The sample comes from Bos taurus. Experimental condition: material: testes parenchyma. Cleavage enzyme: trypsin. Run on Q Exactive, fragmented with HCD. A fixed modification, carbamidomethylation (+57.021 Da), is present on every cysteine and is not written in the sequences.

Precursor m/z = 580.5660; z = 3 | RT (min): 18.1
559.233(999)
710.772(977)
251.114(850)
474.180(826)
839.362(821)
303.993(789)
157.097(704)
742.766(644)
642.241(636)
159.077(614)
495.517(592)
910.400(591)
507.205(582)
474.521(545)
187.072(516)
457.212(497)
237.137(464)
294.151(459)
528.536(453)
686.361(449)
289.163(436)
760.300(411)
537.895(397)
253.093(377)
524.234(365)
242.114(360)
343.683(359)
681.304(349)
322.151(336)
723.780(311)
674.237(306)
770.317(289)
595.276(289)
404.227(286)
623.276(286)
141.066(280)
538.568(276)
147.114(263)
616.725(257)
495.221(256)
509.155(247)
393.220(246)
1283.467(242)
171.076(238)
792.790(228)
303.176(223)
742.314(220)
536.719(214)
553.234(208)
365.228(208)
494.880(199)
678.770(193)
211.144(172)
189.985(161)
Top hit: GVVHDDM(+15.99)ECSHYM(+15.99)K, 99%
Monoisotopic mass: 1738.6749 Da | Precursor error: +0.7 ppm | Explained intensity: 39% | Cleavages seen: 10 of 13 | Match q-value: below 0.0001 | From protein: Methionine aminopeptidase 2 (METAP2, Q3ZC89) | Residues: 371-384 | Order not shown by the fragments: G1-V2, E8-C9, S10-H11
Fragment ions: {"y1": 147.114, "b2": 157.097, "y2": 294.151, "a4": 365.228, "b4": 393.220, "y3": 457.212, "y11+++": 495.517, "y12+++": 528.536, "precursor-CH4SO+++": 559.233, "y9++": 616.725, "b6": 623.276, "b11++": 642.241, "y10++": 674.237, "y5": 681.304, "y11-CH4SO++": 710.772, "b12++": 723.780, "y11++": 742.766, "b7": 770.317, "b11": 1283.467}